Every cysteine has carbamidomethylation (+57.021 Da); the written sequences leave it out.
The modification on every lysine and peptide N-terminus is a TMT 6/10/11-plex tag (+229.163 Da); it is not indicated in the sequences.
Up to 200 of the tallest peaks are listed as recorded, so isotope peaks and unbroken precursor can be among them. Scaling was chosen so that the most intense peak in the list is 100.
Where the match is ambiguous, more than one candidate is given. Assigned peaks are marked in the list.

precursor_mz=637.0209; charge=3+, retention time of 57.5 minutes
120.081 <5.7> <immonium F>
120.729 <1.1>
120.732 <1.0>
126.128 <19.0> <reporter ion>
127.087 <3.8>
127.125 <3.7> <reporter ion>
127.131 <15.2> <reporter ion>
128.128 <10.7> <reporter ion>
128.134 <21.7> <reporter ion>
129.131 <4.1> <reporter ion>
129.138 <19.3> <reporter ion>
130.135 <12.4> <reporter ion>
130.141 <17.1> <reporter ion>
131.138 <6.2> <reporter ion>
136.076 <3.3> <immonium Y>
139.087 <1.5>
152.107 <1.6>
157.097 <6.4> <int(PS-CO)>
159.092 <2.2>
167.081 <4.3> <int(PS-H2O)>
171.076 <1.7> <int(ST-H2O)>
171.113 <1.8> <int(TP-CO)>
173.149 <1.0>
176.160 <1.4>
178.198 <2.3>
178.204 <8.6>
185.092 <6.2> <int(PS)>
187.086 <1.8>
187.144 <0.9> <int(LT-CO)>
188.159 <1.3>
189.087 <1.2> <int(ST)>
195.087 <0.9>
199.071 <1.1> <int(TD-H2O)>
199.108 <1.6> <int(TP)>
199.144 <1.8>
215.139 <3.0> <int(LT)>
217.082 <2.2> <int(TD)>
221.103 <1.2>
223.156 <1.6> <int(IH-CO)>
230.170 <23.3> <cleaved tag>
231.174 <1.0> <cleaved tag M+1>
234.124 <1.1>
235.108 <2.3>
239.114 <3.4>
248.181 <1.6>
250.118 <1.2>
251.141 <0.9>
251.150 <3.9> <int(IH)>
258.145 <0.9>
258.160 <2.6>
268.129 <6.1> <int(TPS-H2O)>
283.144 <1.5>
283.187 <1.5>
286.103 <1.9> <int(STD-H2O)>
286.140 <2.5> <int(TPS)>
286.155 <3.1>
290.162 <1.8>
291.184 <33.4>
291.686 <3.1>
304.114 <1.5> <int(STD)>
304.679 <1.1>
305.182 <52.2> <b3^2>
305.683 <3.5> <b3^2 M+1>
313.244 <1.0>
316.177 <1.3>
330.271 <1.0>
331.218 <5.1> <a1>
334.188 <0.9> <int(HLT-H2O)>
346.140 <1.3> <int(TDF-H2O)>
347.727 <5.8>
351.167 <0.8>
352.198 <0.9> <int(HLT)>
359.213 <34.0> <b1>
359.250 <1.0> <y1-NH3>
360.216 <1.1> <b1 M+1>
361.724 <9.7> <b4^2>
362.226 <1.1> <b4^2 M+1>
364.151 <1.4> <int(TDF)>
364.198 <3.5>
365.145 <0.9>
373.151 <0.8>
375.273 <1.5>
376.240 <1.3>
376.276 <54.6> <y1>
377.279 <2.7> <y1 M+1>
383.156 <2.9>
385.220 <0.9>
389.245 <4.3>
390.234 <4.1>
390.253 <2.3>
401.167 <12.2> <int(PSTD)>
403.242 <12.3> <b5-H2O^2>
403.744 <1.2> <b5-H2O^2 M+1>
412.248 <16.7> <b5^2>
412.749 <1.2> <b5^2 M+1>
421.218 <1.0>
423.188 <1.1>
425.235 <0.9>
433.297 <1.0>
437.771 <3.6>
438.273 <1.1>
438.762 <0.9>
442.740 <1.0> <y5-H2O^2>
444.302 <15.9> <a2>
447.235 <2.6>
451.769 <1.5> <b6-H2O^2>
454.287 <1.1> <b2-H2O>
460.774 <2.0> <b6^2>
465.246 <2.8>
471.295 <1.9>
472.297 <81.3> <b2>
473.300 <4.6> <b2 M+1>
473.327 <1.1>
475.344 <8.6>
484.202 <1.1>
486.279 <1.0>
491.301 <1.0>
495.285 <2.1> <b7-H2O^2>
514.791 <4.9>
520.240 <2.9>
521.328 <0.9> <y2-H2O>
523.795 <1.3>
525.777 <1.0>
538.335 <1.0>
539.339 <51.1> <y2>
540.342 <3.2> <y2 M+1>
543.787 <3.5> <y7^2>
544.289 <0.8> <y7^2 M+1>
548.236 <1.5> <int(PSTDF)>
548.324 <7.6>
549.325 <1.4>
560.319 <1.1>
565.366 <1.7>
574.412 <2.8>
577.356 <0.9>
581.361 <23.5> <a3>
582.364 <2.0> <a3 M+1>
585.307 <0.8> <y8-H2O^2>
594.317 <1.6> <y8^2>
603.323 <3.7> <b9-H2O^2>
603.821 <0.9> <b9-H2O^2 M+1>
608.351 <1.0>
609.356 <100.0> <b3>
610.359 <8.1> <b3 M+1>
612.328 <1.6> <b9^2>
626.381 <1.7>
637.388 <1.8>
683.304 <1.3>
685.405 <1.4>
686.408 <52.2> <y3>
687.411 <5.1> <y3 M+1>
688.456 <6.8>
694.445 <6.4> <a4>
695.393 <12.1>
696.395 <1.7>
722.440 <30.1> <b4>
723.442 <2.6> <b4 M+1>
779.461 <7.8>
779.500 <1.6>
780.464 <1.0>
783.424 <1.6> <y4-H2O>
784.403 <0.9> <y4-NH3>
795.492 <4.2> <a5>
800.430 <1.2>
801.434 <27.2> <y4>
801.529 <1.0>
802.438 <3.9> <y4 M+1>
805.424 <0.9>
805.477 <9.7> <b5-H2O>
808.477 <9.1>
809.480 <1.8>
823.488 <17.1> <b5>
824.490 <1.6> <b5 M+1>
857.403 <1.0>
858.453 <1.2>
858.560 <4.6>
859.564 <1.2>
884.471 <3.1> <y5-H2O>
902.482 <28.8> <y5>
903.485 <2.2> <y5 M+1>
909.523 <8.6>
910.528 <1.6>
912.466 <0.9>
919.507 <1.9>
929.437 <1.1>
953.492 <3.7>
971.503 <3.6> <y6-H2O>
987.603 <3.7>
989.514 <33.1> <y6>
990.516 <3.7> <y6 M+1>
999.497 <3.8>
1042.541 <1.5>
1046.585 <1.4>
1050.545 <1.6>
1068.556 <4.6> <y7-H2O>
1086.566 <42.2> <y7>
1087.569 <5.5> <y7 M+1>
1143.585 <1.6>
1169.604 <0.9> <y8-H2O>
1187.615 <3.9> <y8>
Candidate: EIHLTPSTDFYK
Match confidence: very strong, 99%
Modifications: only the fixed ones | Calculated monoisotopic mass: 1908.0399 Da | Precursor error: +0.5 ppm | Bonds covered: 11 of 11 | Protein: Protein transport protein Sec24A (Sec24a, Q3U2P1) | Precursor neutral mass: 1908.041 Da | Order taken from the database: none

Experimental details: Sampled organism(s): Mus musculus. The sample: run type: fraction series; material: liver; genotype: Hlcs floxed; time: 24 h fasted; tmt mix: eGFP-injected control and iCre-injected Hlcs liver knockout; fraction: 5. Enzyme used for proteolysis: trypsin. The fragmentation method was HCD, and the measurements were made on Orbitrap Fusion Lumos.